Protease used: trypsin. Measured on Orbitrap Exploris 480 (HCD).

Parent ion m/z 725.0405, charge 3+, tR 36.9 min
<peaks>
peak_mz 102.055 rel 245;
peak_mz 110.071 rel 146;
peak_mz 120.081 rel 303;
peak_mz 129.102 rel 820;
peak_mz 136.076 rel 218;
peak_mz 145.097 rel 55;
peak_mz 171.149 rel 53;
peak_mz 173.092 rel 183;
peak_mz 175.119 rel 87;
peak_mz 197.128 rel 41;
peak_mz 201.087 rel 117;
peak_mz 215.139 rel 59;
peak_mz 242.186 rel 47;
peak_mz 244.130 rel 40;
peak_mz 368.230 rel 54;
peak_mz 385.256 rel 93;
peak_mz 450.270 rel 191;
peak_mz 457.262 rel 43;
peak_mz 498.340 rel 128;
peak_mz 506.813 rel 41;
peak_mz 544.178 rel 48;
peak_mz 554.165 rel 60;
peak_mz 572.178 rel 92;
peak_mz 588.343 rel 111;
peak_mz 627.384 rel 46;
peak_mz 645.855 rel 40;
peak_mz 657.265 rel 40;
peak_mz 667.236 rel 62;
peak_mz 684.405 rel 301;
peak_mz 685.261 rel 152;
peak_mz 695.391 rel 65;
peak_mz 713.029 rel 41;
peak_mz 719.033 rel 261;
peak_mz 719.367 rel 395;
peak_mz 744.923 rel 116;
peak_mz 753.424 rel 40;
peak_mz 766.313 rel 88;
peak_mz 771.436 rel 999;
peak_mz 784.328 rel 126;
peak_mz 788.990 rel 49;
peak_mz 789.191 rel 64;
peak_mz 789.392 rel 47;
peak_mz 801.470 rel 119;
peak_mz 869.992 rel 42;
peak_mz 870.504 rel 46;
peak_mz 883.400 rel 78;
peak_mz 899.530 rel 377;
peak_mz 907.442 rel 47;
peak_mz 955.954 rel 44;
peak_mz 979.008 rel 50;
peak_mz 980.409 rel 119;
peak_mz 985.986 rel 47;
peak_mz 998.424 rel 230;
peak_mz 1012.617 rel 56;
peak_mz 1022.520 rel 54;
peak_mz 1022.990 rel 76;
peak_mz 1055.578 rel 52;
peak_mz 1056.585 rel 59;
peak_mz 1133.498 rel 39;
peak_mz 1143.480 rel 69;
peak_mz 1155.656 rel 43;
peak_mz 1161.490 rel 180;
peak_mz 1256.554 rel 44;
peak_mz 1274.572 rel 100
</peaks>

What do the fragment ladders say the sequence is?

The precursor ion (m/z 725.0405, charge 3+) has a neutral mass of 2172.100 Da.

y ladder as read from the C-terminus, with water plus a proton (19.018) as the base:
y1 175.119: +156.101 = R
y3 385.256: +210.137 = a gap that fits L/I + P (order open)
y4 498.340: +113.084 = L/I
y5 627.384: +129.044 = E
y6 684.405: +57.021 = G
y7 771.436: +87.031 = S
y8 899.530: +128.094 = K
y9 1012.617: +113.087 = L/I
MH+ - last y ion: 1160.49 = a gap, left open

The b-ion series, read from the N-terminus, with a start of 1.007 (one proton):
b? 572.178: +571.171 = a gap, left open
b? 685.261: +113.083 = L/I
b? 784.328: +99.067 = V
b? 883.400: +99.072 = V
b? 998.424: +115.024 = D
b? 1161.490: +163.066 = Y
b? 1274.572: +113.082 = L/I

These steps get as far as [571.171]LVVDYLKSGEL[210.137]R, leaving the gaps open. Leu and Ile weigh the same, so both are written L.

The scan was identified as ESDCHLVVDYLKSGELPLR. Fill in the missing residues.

ESDCH accounts for the 571.171 gap (calc. 571.170).
PL accounts for the 210.137 gap (calc. 210.137).
Total: 2172.089 Da calculated, 2172.100 Da from the precursor.

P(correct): 0.99
Peak annotations:
  175.119 y1 +R
  385.256 y3 +PL
  498.340 y4 +L
  627.384 y5 +E
  684.405 y6 +G
  771.436 y7 +S
  899.530 y8 +K
  450.270 y8^2+
  1012.617 y9 +L
  506.813 y9^2+
  588.343 y10^2+ +Y
  645.855 y11^2+ +D
  695.391 y12^2+ +V
  744.923 y13^2+ +V
  801.470 y14^2+ +L
  869.992 y15^2+ +H
  979.008 y17^2+ +DC
  572.178 b5
  685.261 b6 +L
  784.328 b7 +V
  883.400 b8 +V
  998.424 b9 +D
  1161.490 b10 +Y
  1274.572 b11 +L
  368.230 y3-NH3
  753.424 y7-H2O
  554.165 b5-H2O
  766.313 b7-H2O
  980.409 b9-H2O
  1143.480 b10-H2O
  1256.554 b11-H2O
  102.055 a1
  544.178 a5
  657.265 a6
  1133.498 a10
  719.033 p-H2O^3+
  719.367 p-NH3^3+
  242.186 internal-LK
  110.071 immonium H
  136.076 immonium Y